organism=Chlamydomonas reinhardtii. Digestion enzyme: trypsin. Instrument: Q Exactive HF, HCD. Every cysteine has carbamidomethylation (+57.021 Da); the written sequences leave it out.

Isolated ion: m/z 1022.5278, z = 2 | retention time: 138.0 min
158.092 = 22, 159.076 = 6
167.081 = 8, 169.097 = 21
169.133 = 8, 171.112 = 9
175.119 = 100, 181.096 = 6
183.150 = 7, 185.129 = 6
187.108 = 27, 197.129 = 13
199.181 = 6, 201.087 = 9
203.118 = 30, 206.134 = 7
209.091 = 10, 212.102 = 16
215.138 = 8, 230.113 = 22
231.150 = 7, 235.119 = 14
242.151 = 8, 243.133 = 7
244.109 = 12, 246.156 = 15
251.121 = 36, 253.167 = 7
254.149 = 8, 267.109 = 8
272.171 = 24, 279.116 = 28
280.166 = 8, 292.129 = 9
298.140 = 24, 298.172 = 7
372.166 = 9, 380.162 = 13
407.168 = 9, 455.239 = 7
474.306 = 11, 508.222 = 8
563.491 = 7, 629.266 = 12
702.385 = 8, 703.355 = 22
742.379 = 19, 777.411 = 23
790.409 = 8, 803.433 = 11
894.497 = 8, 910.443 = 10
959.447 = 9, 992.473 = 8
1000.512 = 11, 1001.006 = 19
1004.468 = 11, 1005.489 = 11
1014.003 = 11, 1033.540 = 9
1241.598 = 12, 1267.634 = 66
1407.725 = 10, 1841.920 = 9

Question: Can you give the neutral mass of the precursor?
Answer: 2043.041 Da [(m/z − 1.00728) × 2].

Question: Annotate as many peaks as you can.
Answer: y1 +R (175.12) | y6 (702.39) | y7 +T (803.43) | y9 +TE (1033.54) | y11 +PH (1267.63) | b2 +FM (279.12) | b3 +T (380.16) | b4 +Q (508.22) | b6 +IR (777.41) | b10 (1241.60) | y1-NH3 (158.09) | y12-H2O^2+ (703.36) | a2 (251.12) | p-NH3^2+ (1014.00)

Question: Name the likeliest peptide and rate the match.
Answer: FMTQIRPHTETTNQALR
Confidence in the match: very strong, 99%

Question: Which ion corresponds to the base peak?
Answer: The identity of the m/z 175.119 peak is y1: the last residue (R), charge 1+.

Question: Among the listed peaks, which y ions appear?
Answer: y1, y6, y7, y9 and y11.

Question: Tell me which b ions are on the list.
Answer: b2, b3, b4, b6 and b10.